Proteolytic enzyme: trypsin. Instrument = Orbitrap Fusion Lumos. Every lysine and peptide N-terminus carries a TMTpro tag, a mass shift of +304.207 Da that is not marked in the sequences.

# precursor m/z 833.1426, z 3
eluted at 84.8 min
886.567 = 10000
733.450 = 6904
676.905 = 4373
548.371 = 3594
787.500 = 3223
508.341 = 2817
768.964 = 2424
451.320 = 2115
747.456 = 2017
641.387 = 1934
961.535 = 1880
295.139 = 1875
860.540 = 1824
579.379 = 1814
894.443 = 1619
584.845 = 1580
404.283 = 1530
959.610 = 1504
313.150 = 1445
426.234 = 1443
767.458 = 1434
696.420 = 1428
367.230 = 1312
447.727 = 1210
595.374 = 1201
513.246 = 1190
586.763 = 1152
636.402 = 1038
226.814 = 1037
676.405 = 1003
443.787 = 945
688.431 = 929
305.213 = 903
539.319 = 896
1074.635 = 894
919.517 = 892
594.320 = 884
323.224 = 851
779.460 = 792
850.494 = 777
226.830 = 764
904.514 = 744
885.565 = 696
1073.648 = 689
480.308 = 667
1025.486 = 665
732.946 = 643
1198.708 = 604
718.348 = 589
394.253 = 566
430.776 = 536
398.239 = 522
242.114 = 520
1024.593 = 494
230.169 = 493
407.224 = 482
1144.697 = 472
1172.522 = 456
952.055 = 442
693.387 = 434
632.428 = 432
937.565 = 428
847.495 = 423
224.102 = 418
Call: TILN(deam)LVNAGNSASGLATSGK
Certainty: 99%
Modified residues: deamidation on N4
Calculated monoisotopic mass: 2496.4045 Da
Matched intensity: 21%
Backbone bonds with an ion: 13 of 19
Neutral mass: 2496.406 Da
Residues the ladder does not order: T1-L3, G9-A12, G14-L15
Peak labels: y1 (451.320), y2 (508.341), y3 (595.374), y4 (696.420), y5 (767.458), y7 (937.565), y8 (1024.593), b3 (632.428), b4 (747.456), b5 (860.540), b6 (959.610), b7 (1073.648), b8 (1144.697), y9-H2O++ (539.319), intact tag (305.213)